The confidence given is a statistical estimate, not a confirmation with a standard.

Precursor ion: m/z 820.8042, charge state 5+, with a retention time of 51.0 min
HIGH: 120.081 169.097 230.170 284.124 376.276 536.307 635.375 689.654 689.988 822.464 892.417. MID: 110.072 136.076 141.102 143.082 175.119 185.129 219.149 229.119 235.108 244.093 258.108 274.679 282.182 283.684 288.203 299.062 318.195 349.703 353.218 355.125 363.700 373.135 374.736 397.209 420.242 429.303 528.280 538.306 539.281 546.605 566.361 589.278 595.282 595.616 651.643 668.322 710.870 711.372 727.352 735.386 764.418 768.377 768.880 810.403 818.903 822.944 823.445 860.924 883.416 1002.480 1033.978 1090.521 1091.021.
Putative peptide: [TMT6plex]-KAHC[Carbamidomethyl]LSEVEHDTM[Oxidation]PADLPAIAADFVEDQEVC[Carbamidomethyl]K[TMT6plex]
Conf.: probable
Other possibilities: none
Formula: C170[13C]8H281N43[15N]2O59S3
Calculated monoisotopic mass: 4098.9742 Da
Bond coverage: 15 of 31
Measured neutral mass: 4098.985 Da
Residues whose order the peaks leave open: K1-A2, S6-E7, V8-H10, P14-D16, P18-Q28
Labelled peaks: y2 at 536.31, b16 3+ isotope at 689.99, y1 at 376.28, immonium F at 120.08, b16 3+ at 689.65, tag ion at 230.17, y3 at 635.38, b13 2+ at 892.42, int PAD at 284.12, int PA at 169.10, b13 3+ isotope at 595.62, b16 2+ at 1033.98, b13 3+ at 595.28, b4 2+ at 363.70, int PA-CO at 141.10, b2 at 429.30, b17 2+ isotope at 1091.02, b3 2+ at 283.68, int QE at 258.11, immonium H at 110.07, int LPA at 282.18, int DQ at 244.09, b11 2+ isotope at 768.88, b17 2+ at 1090.52, y4 at 764.42, b13-H2O 2+ at 883.42, b3-H2O 2+ at 274.68, int EV at 229.12, b12 2+ at 818.90, y3 2+ at 318.20, b17 3+ at 727.35, b3 at 566.36, int AI at 185.13, b10 2+ isotope at 711.37, int PAIAAD at 539.28, b7 2+ at 528.28, int PADL at 397.21, int EDQ at 373.14, int EDQ-H2O at 355.13, b5 2+ at 420.24, int AA at 143.08, b10 2+ at 710.87, b11 2+ at 768.38, int PAIA at 353.22

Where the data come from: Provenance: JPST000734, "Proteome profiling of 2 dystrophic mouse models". This one is from Mus musculus. Sample conditions: strain: C57BL/6 background; material: tibialis anterior muscle; health: mixed: healthy and Duchenne muscular dystrophy models; time: 80 weeks of age; multiplexed genotypes: wild type, mdx, mdx52 (3 mice each); fraction: IEF fraction 37. Digestion was done with trypsin. Precursors were fragmented using HCD; instrument: Q Exactive.